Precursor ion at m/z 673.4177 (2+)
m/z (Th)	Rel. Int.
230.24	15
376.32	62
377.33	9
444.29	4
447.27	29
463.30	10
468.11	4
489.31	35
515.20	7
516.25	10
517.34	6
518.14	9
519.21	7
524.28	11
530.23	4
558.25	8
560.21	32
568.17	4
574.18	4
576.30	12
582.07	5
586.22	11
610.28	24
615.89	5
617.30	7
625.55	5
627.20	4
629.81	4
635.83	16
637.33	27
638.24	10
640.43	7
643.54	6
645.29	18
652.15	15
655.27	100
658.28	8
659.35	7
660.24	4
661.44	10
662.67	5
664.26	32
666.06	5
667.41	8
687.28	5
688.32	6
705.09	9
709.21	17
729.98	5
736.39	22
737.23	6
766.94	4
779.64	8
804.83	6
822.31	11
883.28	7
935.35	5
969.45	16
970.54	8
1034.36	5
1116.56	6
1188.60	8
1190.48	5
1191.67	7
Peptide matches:
* (+229.16)-FFLVFSK(+229.16), 0.99
Modified residues: a TMT 6/10/11-plex tag on the N-terminus and a TMT 6/10/11-plex tag on K7; Formula: C63[13C]8H106N10[15N]2O13; Intensity explained: 32%; Bond coverage: 6 of 6; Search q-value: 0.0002; Precursor neutral mass: 1344.821 Da; Residues the ladder does not order: none
Assigned peaks:
y_1: 376.32
y_2: 463.30
b_2: 524.28
y_3: 610.28
b_3: 637.33
b_3 isotope: 638.24
precursor-18^2: 664.26
y_4: 709.21
b_4: 736.39
b_4 isotope: 737.23
y_5: 822.31
b_5: 883.28
y_6: 969.45

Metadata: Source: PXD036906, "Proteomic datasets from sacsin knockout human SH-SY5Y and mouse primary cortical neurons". The sample was taken from Mus musculus. Lysates acetone precipitated, reduced, alkylated, trypsin digested, TMT labelled and mixed, high pH reversed-phase fractionated into 24 concatenated fractions; nanoLC C18 on Orbitrap Fusion Lumos in SPS-MS3 mode. Digestion was done with trypsin. Fragmentation by CID. Expect fragment mass errors of up to 0.5 m/z.